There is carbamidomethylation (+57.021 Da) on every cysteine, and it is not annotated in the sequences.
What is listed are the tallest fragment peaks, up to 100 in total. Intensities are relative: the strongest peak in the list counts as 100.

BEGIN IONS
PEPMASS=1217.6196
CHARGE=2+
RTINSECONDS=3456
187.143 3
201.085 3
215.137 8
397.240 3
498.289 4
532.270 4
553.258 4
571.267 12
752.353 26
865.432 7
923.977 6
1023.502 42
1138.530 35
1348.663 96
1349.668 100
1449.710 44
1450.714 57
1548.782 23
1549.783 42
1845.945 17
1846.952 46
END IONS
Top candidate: TLAESSPSIVTPLN[Deamidated]SAIGYENAAK
Conf.: probable
Modifications: deamidation on N14; Elemental formula: C106H172N26O39; Calculated mass: 2433.2275 Da; Error: -1.2 ppm; Neutral mass: 2433.225 Da
Identified fragments: a2 (187.143) | int AE (201.085) | b2 (215.137) | int PSIV (397.240) | int PSIVT (498.289) | y5 (532.270) | b6-18 (571.267) | y7 (752.353) | y8 (865.432) | y10 (1023.502) | y11 (1138.530) | y13 (1348.663) | y13 M+1 (1349.668) | y14 (1449.710) | y14 M+1 (1450.714) | y15 (1548.782) | y15 M+1 (1549.783) | y18 (1845.945)

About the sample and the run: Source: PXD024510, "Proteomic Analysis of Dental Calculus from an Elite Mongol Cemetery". Experimental condition: organism: Homo sapiens; material: dental calculus (archaeological); extract: SP3 protein extraction, trypsin digest. Protein digestion was performed with trypsin. Note that the instrument was Q Exactive.